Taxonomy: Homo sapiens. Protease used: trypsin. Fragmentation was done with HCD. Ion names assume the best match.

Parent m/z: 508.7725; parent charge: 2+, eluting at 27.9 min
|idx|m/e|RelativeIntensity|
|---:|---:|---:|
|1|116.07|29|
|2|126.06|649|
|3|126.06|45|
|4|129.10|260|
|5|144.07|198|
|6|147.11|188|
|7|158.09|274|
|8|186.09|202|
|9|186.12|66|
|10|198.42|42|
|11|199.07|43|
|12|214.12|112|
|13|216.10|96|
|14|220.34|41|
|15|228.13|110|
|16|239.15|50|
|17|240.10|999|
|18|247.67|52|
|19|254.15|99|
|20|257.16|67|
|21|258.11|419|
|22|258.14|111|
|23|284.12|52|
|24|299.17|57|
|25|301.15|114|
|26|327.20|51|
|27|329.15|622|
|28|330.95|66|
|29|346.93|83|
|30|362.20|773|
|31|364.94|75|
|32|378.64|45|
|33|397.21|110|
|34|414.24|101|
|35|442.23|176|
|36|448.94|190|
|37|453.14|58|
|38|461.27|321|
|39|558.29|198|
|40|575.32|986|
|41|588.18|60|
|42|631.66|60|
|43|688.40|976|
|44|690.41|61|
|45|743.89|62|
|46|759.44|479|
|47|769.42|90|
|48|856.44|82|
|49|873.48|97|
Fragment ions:
a1	116.07
y1-18	129.10
b1	144.07
y1	147.11
internal NA-28	158.09
internal NA	186.09
internal NV-28	186.12
internal NV	214.12
internal SQ	216.10
internal LN	228.13
b2-18	240.10
y2-18	257.16
b2	258.11
y2-17	258.14
internal NAL	299.17
a3	301.15
internal LNV	327.20
b3	329.15
y3	362.20
a4	414.24
b4	442.23
y4	461.27
y5-17	558.29
y5	575.32
y6	688.40
y7	759.44
y8	873.48
Peptide call: (+42.01)-TNALNVSQK
Assignment confidence: 0.99
Elemental formula: C42H73N13O16 | Intensity explained: 79% | Cleavages seen: 7 of 8 | Protein match: BRISC and BRCA1-A complex member 1 (BABAM1, Q9NWV8) | Protein's organism: Homo sapiens